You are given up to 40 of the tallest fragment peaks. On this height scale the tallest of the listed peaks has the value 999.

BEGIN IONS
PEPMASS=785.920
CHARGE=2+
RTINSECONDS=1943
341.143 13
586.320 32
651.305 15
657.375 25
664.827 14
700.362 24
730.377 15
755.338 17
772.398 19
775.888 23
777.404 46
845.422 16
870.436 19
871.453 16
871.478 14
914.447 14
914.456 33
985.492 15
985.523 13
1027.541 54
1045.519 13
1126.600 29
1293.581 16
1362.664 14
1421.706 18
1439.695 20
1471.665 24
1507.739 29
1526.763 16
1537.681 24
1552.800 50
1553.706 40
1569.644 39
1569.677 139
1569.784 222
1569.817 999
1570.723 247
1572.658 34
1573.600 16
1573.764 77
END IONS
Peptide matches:
- KANMVLDVNPDQVK (confidence 90%)
Modified residues: none; Explained intensity: 12%; Stretches of unproven order: K1-M4, P10-K14
Matched peaks: 1027.541 y9, 777.404 p-NH3^2, 914.456 y8, 586.320 y5, 1126.600 y10, 657.375 b6, 700.362 y6, 772.398 b7, 871.478 b8, 985.523 b9

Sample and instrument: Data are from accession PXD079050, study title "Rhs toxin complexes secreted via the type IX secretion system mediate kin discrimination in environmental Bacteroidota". The sample was obtained from Chryseobacterium nematophagum. Conditions of this sample: material: culture supernatant (secreted proteins); time: overnight culture; extract: TCA precipitation. The peptides come from proteins digested with trypsin. Data acquired on timsTOF HT.